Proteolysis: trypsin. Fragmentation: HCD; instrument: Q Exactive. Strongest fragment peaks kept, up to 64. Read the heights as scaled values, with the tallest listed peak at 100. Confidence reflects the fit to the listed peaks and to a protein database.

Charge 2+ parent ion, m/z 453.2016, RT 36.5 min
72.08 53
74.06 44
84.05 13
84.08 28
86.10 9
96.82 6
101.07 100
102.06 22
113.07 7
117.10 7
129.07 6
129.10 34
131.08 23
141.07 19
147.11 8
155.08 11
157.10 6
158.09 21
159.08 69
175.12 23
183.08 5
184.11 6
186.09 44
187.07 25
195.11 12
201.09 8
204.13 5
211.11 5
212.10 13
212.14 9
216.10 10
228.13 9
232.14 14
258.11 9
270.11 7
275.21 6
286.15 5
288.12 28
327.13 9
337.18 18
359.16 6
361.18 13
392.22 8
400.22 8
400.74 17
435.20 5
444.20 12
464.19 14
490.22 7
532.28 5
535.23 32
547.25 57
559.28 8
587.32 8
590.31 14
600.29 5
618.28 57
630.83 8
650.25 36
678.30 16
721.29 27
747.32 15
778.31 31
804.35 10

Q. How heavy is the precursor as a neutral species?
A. Multiplying (m/z − 1.00728) by 2 gives a neutral mass of 904.389 Da.

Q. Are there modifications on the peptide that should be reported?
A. No, none to report.

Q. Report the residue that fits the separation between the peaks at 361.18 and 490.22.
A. A gap of 129.04 fits glutamate (E), residue mass 129.04.

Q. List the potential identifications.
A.
1. TGEAGEEGR | 0.99

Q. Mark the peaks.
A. 74.06 [a(1)], 84.05 [imm(E-H2O)], 102.06 [imm(E)], 131.08 [a(2)], 141.07 [b(2)-H2O], 158.09 [y(1)-NH3], 159.08 [b(2)], 175.12 [y(1)], 232.14 [y(2)], 258.11 [int(GEA)], 270.11 [b(3)-H2O], 288.12 [b(3)], 359.16 [b(4)], 361.18 [y(3)], 444.20 [parent-H2O 2+], 490.22 [y(4)], 547.25 [y(5)], 618.28 [y(6)], 747.32 [y(7)], 804.35 [y(8)]

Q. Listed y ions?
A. y1, y2, y3, y4, y5, y6, y7 and y8.